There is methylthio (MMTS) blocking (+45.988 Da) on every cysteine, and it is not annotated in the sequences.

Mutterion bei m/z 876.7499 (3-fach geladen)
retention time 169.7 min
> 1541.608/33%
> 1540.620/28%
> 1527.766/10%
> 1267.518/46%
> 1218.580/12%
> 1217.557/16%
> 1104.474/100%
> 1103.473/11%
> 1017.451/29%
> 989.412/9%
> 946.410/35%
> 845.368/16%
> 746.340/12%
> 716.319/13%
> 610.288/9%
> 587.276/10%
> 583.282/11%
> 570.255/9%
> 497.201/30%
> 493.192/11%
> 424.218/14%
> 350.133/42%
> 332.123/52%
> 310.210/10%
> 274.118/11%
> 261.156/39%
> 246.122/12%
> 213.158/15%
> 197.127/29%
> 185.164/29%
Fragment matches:
185.164  internal VL-CO
197.127  internal PV
213.158  internal VL
261.156  y(2)
310.210  internal PVL
332.123  b(3)-H2O
350.133  b(3)
424.218  y(3)
493.192  internal TDFE
497.201  b(4)
570.255  y(4)-NH3
587.276  y(4)
610.288  b(5)
716.319  y(5)
845.368  y(6)
946.410  y(7)
1017.451  y(8)
1104.474  y(9)
1217.557  y(10)
Leading candidate: DSFFLTDFEPVLISATEEYYNK (99%)
Modifications: none
Chemical formula: C123H174N24O40
Intensity explained: 72%
Bonds covered: 12 of 21
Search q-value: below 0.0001
From protein: Cullin-3 (CUL3, P53202)
Protein positions: 192-213
Taxon: Saccharomyces cerevisiae
Stretches of unproven order: D1-F3, T6-L12, N21-K22

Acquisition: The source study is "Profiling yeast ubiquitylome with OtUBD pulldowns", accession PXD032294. Organism of origin: Saccharomyces cerevisiae. Sample details: material: whole cell lysate, affinity pulldown eluate; medium: YPD; time: mid-exponential phase. The digestion used trypsin. Data acquired on Q Exactive.